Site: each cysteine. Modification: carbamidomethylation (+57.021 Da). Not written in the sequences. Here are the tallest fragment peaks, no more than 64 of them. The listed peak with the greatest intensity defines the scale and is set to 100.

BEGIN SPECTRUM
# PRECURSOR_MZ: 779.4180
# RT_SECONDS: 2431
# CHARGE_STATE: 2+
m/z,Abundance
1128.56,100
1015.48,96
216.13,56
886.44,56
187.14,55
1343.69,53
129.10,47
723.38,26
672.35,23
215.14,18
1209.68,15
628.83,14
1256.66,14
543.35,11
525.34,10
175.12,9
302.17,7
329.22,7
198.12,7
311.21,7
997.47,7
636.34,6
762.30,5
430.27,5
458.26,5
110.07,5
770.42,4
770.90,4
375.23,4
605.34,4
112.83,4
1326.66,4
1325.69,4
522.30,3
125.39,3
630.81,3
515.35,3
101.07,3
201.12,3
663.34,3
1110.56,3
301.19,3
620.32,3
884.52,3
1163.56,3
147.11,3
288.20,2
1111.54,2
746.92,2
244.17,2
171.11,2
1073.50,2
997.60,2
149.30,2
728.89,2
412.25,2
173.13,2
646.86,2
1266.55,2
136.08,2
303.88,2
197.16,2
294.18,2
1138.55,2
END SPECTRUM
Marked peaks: y9 1128.56, y8 1015.48, int SK 216.13, y7 886.44, a2 187.14, y11 1343.69, y6 723.38, y11^2 672.35, b2 215.14, y10^2 628.83, y10 1256.66, b5 543.35, b5-18 525.34, y1 175.12, b3 302.17, int ISK 329.22, int SK-18 198.12, int ISK-18 311.21, y8-18 997.47, y5 636.34, b4 430.27, int SKLE 458.26, prec-18^2 770.42, prec-17^2 770.90, y3 375.23, y11-17 1326.66, y11-18 1325.69, y4 522.30, a5 515.35, int IS 201.12, y11-18^2 663.34, y9-18 1110.56, y10-17^2 620.32, y2 288.20, y9-17 1111.54, y12^2 728.89, b4-18 412.25, int IS-28 173.13, Imm-Y 136.08
Rank 1: TISKLEYSNFSIR
Conf.: almost certain
Mods: none | Formula: C70H112N18O22 | Calculated mass: 1556.8199 Da | Share of listed intensity explained: 84% | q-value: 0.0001 | Protein match: Acylphosphatase-2 (ACYP2, P14621) | Neutral mass: 1556.821 Da

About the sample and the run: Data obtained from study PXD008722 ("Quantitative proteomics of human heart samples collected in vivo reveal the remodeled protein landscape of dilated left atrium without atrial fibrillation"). The material is from Homo sapiens. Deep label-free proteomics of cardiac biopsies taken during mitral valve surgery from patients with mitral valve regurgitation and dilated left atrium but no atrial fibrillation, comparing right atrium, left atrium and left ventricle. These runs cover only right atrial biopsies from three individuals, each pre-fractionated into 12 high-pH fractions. Peptides were generated by digestion with trypsin. Acquired on Q Exactive with HCD.